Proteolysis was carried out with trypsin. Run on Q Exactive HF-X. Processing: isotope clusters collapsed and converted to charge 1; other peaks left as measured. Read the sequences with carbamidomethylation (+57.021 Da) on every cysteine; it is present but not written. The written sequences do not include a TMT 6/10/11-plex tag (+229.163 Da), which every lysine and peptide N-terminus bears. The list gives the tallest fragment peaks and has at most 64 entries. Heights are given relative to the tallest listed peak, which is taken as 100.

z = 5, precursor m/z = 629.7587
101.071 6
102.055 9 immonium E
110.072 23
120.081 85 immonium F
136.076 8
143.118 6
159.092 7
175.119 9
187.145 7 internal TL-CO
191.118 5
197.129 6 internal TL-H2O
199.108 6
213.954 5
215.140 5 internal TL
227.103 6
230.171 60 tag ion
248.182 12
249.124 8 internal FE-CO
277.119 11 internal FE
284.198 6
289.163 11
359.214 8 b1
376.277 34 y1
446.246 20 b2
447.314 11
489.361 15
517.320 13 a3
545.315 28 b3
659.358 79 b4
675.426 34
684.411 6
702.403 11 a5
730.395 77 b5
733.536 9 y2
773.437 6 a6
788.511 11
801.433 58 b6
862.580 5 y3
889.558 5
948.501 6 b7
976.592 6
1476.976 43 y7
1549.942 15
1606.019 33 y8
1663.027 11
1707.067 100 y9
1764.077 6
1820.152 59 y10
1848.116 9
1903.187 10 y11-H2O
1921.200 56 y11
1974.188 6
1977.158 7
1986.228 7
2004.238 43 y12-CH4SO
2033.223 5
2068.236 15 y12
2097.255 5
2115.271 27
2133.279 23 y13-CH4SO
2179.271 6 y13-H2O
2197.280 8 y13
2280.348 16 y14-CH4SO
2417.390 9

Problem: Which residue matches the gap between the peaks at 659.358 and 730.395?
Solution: Delta = 71.037; match: alanine (A) (residue mass 71.037).

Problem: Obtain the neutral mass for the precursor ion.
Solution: With 1.00728 as the proton mass, (m/z − 1.00728) × 5 = 3143.757 Da.

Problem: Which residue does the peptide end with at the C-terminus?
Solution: K (lysine).

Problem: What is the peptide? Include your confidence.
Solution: ESVNAAFEM(ox)TLTEGSKLEKK - almost certain, 99%